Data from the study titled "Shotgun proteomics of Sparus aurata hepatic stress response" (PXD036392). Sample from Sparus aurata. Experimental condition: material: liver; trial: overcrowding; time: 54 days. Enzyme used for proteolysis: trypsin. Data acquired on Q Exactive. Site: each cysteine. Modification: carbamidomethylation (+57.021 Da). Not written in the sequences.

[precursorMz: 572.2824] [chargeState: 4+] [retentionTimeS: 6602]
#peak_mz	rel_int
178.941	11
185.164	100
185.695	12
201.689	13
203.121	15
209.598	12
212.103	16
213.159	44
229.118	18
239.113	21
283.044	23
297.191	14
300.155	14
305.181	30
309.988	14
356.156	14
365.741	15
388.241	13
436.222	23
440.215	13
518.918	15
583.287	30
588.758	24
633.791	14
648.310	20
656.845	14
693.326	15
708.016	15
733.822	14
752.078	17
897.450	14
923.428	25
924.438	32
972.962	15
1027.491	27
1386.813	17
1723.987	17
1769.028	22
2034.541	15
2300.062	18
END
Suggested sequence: LVMPGGIDTHTHMELAFMGTK
Conf.: very likely, 90%
Modifications: none
Chemical formula: C100H160N26O29S3
Theoretical neutral mass: 2285.1007 Da
Matched intensity: 47%
Bonds covered: 7 of 20
From protein: Dihydropyrimidinase (DPYS, A0A671VKB0)
Protein's organism: Sparus aurata
Neutral mass: 2285.100 Da
Residues whose order the peaks leave open: L1-V2, G5-H12, M13-A16, G19-K21
Assigned peaks: a2+ = 185.16, internal PGG = 212.10, b2+ = 213.16, internal ID = 229.12, internal TH = 239.11, y3+ = 305.18, y4+ = 436.22, y8-NH3++ = 440.22, y5+ = 583.29, y18+++ = 648.31, y12-NH3++ = 693.33, y17++ = 923.43, y9+ = 1027.49